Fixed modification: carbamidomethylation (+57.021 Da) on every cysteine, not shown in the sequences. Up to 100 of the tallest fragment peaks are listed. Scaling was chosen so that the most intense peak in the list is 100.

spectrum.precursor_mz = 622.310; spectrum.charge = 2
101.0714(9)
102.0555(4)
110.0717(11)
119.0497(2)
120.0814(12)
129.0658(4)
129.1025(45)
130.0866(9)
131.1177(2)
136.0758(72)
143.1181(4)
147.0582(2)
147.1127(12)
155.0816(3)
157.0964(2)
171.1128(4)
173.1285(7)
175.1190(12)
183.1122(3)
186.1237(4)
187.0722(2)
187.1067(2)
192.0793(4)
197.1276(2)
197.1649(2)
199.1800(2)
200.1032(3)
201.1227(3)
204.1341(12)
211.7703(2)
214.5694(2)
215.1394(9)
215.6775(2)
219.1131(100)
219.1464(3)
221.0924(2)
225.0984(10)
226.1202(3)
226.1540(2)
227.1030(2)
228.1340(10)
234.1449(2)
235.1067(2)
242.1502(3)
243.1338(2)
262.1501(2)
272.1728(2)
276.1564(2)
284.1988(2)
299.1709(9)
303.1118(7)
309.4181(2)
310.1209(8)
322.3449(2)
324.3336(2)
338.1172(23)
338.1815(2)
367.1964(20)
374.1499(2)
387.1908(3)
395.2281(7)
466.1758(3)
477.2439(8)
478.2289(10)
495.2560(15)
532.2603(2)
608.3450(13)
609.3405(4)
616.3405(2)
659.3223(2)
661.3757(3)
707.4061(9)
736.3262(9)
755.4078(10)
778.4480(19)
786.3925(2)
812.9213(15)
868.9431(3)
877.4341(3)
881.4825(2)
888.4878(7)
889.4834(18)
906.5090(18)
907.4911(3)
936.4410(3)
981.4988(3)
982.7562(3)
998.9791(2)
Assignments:
147.11  y1
204.13  y2
367.20  y3
495.26  y4
608.35  y5
707.41  y6
778.45  y7
906.51  y8
338.12  b2
466.18  b3
877.43  b7
129.10  y1-H2O
130.09  y1-NH3
186.12  y2-H2O
187.11  y2-NH3
477.24  y4-H2O
478.23  y4-NH3
889.48  y8-NH3
310.12  a2
284.20  int AVI
299.17  int QAV
101.07  imm. Q
136.08  imm. Y
Putative peptide: (+43.01)-YMQAVIQYGK
Confidence: 99%
Chemical formula: C56H86N14O16S; Calculated mass: 1242.6067 Da; Bonds covered: 8 of 9; Protein match: Peptidyl-prolyl cis-trans isomerase FKBP5 (FKBP5, Q13451); Species: Homo sapiens; Measured neutral mass: 1242.605 Da

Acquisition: Sample species: Homo sapiens. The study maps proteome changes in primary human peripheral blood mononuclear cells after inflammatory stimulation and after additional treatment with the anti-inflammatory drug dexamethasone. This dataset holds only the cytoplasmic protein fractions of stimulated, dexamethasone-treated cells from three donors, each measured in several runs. Recorded for this sample: material: peripheral blood mononuclear cells; treatment: inflammatory stimulation plus dexamethasone; extract: cytoplasmic proteins. The protein sample was treated with trypsin for digestion. The fragments were produced by HCD.